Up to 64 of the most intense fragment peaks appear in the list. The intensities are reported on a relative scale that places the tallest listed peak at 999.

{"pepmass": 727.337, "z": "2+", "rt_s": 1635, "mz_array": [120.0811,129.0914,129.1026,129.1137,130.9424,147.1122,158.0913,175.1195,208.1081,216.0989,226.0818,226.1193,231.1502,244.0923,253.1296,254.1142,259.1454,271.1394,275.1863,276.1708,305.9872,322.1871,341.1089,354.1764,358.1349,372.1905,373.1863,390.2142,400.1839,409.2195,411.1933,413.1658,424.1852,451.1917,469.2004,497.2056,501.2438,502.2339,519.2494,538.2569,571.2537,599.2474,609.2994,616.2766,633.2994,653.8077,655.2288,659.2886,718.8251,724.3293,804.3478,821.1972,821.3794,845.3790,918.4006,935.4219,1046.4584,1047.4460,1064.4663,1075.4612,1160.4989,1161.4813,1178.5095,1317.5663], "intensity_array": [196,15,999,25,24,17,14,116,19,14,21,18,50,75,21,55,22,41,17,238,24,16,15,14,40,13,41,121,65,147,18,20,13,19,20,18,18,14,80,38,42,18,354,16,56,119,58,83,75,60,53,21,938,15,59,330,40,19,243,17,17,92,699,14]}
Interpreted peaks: 821.3794 (y7); 1178.5095 (y10); 609.2994 (y5); 935.4219 (y8); 1064.4663 (y9); 276.1708 (b2); 120.0811 (Imm-F); 409.2195 (y3); 390.2142 (b3); 653.8077 (y11++); 175.1195 (y1); 1161.4813 (y10-NH3); 718.8251 (prec-NH3++); 244.0923 (int NE); 724.3293 (y6); 918.4006 (y8-NH3); 633.2994 (b5); 804.3478 (y7-NH3); 373.1863 (b3-NH3); 1046.4584 (y9-H2O); 358.1349 (int NEN); 538.2569 (y4); 129.1137 (Imm-R); 259.1454 (b2-NH3); 226.0818 (int NE-H2O); 413.1658 (int PDAE); 1047.4460 (y9-NH3); 501.2438 (b4-H2O); 411.1933 (y7++); 1160.4989 (y10-H2O); 322.1871 (y2); 616.2766 (b5-NH3); 845.3790 (b7); 502.2339 (b4-NH3); 354.1764 (int KNE-H2O); 216.0989 (int NE-CO); 158.0913 (y1-NH3); 372.1905 (int KNE)
Rank 1: FKNENPDAESFR (very strong)
Monoisotopic mass: 1452.6634 Da
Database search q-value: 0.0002
Protein match: L-serine dehydratase (sdaB, Q17ZW7)
Measured neutral mass: 1452.659 Da

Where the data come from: The sample originates from Clostridioides difficile 630. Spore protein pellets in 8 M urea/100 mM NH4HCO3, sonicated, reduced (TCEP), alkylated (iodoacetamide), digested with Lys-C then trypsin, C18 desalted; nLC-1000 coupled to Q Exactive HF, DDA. Recorded for this sample: strain: 630; material: spores; extract: total spore proteins, urea 8 M. The sample was digested using trypsin. Acquisition: HCD on Q Exactive HF.